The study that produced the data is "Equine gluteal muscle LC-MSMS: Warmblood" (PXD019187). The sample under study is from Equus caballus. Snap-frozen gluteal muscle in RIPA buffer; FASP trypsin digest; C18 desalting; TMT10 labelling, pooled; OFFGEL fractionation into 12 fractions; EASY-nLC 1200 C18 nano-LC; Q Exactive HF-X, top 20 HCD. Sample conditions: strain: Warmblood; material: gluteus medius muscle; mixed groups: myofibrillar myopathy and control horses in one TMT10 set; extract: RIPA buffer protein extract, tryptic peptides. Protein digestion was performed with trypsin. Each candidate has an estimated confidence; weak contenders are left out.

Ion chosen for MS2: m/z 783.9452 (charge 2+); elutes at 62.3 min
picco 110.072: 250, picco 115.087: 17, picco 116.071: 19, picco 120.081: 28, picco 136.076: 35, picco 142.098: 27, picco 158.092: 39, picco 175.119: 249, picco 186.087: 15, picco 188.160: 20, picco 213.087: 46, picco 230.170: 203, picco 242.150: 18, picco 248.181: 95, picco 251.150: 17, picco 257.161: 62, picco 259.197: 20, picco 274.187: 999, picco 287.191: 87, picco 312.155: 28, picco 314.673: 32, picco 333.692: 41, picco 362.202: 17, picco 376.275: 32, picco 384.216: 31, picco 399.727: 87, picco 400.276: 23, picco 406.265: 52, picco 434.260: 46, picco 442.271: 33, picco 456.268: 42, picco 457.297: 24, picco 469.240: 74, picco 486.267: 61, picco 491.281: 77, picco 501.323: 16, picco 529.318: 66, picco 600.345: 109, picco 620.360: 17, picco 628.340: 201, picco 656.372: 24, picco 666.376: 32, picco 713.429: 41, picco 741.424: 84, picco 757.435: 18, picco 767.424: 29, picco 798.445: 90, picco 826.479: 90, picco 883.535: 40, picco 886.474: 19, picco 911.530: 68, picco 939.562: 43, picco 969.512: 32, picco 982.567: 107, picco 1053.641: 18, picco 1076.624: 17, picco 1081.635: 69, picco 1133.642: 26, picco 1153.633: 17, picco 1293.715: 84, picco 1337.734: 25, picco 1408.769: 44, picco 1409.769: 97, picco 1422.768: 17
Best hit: (tmt)-GFGHIGIAVPDVR 99%
Chemical formula: C69[13C]4H116N19[15N]O18
Calculated mass: 1565.8881 Da
Share of listed intensity explained: 80%
Bond coverage: 11 of 12
Observed mass: 1565.876 Da
Identified fragments:
274.187	y2
110.072	imm H
175.119	y1
230.170	intact tag
628.340	b4
600.345	a4
982.567	b8
798.445	b6
826.479	y8
287.191	b1
399.727	b6++
1293.715	b11
741.424	b5
491.281	b3
469.240	y4-NH3
1081.635	b9
911.530	b7
257.161	y2-NH3
486.267	y4
406.265	a2
213.087	internal PD
434.260	b2
939.562	y9
456.268	b7++
713.429	a5
883.535	a7
158.092	y1-NH3
120.081	imm F
312.155	internal VPD
1133.642	y11
656.372	y6
259.197	a1
1053.641	a9
242.150	internal GIA
251.150	internal HI
1076.624	y10